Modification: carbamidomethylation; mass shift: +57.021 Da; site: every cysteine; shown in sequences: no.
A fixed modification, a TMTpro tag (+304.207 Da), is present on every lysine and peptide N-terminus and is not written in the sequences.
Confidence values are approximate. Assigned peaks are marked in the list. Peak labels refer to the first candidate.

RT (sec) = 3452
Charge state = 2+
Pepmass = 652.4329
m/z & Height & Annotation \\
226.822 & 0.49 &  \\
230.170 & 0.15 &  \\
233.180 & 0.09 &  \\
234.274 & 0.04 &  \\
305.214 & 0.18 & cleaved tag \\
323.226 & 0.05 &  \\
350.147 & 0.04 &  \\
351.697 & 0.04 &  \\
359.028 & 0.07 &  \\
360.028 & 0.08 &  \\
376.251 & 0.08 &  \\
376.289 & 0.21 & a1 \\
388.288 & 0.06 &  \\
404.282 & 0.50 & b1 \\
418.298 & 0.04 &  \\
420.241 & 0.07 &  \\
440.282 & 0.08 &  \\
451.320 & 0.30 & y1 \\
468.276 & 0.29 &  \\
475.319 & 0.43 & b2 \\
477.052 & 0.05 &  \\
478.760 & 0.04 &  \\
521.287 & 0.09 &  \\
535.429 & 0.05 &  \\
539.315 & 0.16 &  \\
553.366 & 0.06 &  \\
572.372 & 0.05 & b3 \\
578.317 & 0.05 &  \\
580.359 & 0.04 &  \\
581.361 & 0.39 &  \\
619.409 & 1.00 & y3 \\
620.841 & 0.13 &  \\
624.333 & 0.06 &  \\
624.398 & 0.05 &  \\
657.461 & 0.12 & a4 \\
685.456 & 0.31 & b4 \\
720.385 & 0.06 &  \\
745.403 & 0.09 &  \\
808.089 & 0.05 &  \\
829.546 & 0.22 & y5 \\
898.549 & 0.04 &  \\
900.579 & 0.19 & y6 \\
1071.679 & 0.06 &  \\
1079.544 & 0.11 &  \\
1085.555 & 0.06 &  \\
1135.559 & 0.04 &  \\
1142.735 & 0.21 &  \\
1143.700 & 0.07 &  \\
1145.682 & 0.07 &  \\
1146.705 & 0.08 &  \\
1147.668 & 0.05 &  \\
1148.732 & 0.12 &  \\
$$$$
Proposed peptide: VAPIPAK
Chance of being right: 85%
Precursor mass error: -0.6 ppm
Matched intensity: 47%
Bonds covered: 5 of 6
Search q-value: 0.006
Precursor neutral mass: 1302.851 Da

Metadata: Proteins were subjected to digestion with trypsin. Analysis was carried out on Orbitrap Fusion Lumos.